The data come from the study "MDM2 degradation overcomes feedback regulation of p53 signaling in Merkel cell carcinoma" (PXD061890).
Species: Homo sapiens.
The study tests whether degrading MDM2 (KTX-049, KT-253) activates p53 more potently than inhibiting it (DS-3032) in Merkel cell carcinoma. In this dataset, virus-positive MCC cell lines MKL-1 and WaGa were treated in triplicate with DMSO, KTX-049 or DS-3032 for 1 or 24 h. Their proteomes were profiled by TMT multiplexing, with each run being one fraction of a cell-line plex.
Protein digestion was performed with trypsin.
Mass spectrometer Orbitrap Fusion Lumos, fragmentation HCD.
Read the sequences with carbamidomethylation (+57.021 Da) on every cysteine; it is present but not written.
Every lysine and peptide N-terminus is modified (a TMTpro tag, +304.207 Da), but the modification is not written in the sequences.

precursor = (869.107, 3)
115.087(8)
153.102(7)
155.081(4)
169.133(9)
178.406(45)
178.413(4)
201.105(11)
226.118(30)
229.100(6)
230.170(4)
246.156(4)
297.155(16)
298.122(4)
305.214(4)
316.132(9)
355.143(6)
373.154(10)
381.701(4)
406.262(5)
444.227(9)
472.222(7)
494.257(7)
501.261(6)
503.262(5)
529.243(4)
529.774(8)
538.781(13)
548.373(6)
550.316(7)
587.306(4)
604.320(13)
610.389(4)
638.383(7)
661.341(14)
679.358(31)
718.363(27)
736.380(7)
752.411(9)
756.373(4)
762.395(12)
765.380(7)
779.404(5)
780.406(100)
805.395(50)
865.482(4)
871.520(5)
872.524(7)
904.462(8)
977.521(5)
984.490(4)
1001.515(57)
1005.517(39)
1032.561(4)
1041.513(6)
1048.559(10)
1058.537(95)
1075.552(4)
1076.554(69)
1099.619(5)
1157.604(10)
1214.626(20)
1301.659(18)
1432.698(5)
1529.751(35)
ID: TGSETPQAPMSGVGPVSGGPGGFGR[Methyl]
How sure: very likely
Close rivals: n/a
Mods: methylation on R25 | Molecular formula: C105[13C]7H178N30[15N]2O37S | Protein: Paraspeckle component 1 (PSPC1, Q8WXF1) | Residues: 483-507 | Protein's organism: Homo sapiens
Peaks accounted for: 246.16: y2, 604.32: y6, 661.34: y7, 718.36: y8, 805.40: y9, 904.46: y10, 1001.52: y11, 501.26: y11++, 1058.54: y12, 529.77: y12++, 1157.60: y13, 1214.63: y14, 1301.66: y15, 1432.70: y16, 1529.75: y17, 765.38: y17++, 406.26: b1, 550.32: b3, 679.36: b4, 780.41: b5, 1005.52: b7, 1076.55: b8, 984.49: y11-NH3, 1041.51: y12-NH3, 756.37: y17-H2O++, 762.40: b5-H2O, 752.41: a5, 977.52: a7, 1048.56: a8, 155.08: internal GP, 201.11: internal PM-CO, 226.12: internal PQ, 229.10: internal PM, 297.16: internal PQA, 298.12: internal PMS-H2O, 316.13: internal PMS, 373.15: internal PMSG, 472.22: internal PMSGV, 529.24: internal PMSGVG, 305.21: whole tag